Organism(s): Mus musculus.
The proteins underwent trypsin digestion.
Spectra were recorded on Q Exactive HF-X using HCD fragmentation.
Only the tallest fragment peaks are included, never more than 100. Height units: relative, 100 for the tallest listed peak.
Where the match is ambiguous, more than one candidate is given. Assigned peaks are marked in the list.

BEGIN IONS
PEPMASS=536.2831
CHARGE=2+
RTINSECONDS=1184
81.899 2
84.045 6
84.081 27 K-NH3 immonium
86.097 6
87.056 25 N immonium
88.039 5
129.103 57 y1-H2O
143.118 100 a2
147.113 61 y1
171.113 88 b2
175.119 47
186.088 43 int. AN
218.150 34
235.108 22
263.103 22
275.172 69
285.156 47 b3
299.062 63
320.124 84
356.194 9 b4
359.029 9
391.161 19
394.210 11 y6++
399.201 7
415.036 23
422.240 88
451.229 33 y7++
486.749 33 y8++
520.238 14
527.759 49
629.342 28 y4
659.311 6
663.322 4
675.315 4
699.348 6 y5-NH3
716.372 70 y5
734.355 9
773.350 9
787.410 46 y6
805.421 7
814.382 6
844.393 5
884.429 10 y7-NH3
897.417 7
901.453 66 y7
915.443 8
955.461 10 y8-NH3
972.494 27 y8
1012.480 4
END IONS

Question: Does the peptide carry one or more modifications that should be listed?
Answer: Nope.

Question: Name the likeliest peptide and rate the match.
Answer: VANASYYRK
Reliability: 0.99
Also possible: none in contention

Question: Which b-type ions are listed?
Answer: b2, b3 and b4.

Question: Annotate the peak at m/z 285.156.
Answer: mz=285.156; ion=b3; description=the first 3 residues (VAN), charge 1+